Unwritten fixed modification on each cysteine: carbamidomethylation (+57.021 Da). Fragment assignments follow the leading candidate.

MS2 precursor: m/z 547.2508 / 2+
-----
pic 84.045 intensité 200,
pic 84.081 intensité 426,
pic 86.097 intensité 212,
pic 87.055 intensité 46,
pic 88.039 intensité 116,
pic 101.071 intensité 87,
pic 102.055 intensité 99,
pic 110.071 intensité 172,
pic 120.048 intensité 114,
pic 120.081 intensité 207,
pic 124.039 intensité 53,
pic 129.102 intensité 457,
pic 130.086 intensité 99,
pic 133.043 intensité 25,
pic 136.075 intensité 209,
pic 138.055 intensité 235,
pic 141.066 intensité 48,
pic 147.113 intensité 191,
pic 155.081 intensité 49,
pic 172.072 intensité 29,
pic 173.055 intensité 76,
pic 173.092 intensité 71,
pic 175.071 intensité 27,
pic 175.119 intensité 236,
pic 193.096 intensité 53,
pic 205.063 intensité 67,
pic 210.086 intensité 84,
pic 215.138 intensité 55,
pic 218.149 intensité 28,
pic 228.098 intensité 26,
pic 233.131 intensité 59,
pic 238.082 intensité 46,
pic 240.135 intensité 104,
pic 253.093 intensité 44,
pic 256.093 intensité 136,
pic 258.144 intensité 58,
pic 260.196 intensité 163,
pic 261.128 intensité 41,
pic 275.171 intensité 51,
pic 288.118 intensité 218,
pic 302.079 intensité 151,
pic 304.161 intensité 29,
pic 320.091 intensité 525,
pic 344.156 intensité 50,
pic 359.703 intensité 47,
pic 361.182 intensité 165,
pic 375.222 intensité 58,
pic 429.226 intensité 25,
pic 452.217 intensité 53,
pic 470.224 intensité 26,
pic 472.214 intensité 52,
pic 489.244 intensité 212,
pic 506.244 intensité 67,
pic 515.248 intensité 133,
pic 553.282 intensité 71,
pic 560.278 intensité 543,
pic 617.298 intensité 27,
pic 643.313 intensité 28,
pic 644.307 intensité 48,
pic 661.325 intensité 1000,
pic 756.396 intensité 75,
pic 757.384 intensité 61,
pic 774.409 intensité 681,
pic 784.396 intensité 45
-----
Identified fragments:
84.045	immonium E-H2O
86.097	immonium L/I
88.039	immonium D
101.071	immonium Q
102.055	immonium E
155.081	int(TA-H2O)
173.055	b_2
173.092	int(TA)
175.119	y_1
215.138	int(LT)
233.131	int(M[Oxidation]L-CO)
256.093	b_3-CH4SO
261.128	int(M[Oxidation]L)
302.079	b_3-H2O
304.161	y_2
320.091	b_3
344.156	y_3-NH3
361.182	y_3
452.217	y_8-H2O^2+
470.224	b_5-CH4SO
472.214	y_4-NH3
489.244	y_4
515.248	p-CH4SO^2+
560.278	y_5
643.313	y_6-H2O
661.325	y_6
756.396	y_7-H2O
757.384	y_7-NH3
774.409	y_7
Suggested sequence: GDM[Oxidation]LTAQGER
Certainty: 70%
Not ruled out: DGM[Oxidation]LTAQGER - 20%
The fragments do not clearly separate these candidates.

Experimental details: Origin (species): Mytilus edulis. Sample conditions: material: digestive gland mitochondria; extract: phosphoprotein enrichment; treatment: normoxic control. Cleaved with trypsin. Note that the instrument was Q Exactive.